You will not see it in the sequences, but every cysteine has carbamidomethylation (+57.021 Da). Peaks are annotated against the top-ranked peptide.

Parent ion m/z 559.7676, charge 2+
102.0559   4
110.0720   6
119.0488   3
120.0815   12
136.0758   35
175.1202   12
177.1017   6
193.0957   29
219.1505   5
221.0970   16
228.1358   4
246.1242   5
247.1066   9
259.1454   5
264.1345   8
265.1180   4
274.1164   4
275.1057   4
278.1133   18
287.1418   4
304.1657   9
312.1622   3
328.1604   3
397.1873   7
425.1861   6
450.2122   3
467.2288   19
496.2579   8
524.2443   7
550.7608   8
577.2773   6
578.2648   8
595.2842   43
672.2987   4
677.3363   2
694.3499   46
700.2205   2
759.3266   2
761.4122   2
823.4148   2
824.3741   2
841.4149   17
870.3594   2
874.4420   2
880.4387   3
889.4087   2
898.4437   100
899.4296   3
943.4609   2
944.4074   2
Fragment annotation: y1 +R at 175.1202, y2 +E at 304.1657, y3 +Y at 467.2288, y4 +Q at 595.2842, y5 +V at 694.3499, y6 +F at 841.4149, y7 +G at 898.4437, b3 +GYG at 278.1133, b4 +F at 425.1861, b5 +V at 524.2443, b8 +QYE at 944.4074, y4-H2O at 577.2773, y4-NH3 at 578.2648, y5-NH3 at 677.3363, y6-H2O at 823.4148, y7-H2O at 880.4387, a2 at 193.0957, a4 at 397.1873, a5 at 496.2579, p-H2O²⁺ at 550.7608, internal-VQ at 228.1358, Imm-E at 102.0559, Imm-F at 120.0815, Imm-Y at 136.0758
Possible identities:
* GYGFVQYER, 99%
Elemental formula: C52H71N13O15
Precursor mass error: +1.2 ppm
Cleavages seen: 7 of 8
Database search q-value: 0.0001
Observed mass: 1117.521 Da
Order taken from the database: G1-Y2

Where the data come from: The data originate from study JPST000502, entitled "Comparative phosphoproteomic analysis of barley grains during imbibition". Conditions of this sample: organism: Hordeum vulgare; strain: Golden Promise; material: embryo; extract: phosphopeptide enrichment (HAMMOC, titania). Proteins were subjected to digestion with trypsin. What were the spectra measured on? TripleTOF 5600.